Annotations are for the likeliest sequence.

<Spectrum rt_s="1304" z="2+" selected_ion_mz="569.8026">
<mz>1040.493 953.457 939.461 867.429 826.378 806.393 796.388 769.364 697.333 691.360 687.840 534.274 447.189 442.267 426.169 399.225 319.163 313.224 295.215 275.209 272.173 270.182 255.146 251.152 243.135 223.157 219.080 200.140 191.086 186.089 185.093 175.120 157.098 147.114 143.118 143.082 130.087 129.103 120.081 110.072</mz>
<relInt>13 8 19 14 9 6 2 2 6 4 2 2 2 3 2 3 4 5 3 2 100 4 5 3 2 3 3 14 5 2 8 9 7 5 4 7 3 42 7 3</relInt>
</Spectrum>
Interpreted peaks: y(2) 272.173, y(7) 939.461, b(7) 867.429, b(2) 200.140, y(6) 826.378, y(1) 175.120, Imm-F 120.081, y(5) 697.333, b(3) 313.224, y(2)-NH3 255.146, b(3)-H2O 295.215, b(4) 442.267, internal LE 243.135, internal YFD 426.169, y(4) 534.274
Leading candidate: AKLEYFDPR, probability 99%
Calculated mass: 1137.5819 Da
Mass error: +7.7 ppm
Bond coverage: 6 of 8
Protein match: Pyridine nucleotide-disulfide oxidoreductase (C3Y92_19830, A0A4P6HQF6)
Position in protein: 690-698
Order taken from the database: A1-K2, F6-D7

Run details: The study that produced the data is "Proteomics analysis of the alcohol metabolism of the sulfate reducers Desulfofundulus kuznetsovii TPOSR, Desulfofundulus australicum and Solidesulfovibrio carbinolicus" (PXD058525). Enzyme: trypsin. Peptides were fragmented with HCD and the spectra were recorded on Orbitrap Exploris 480.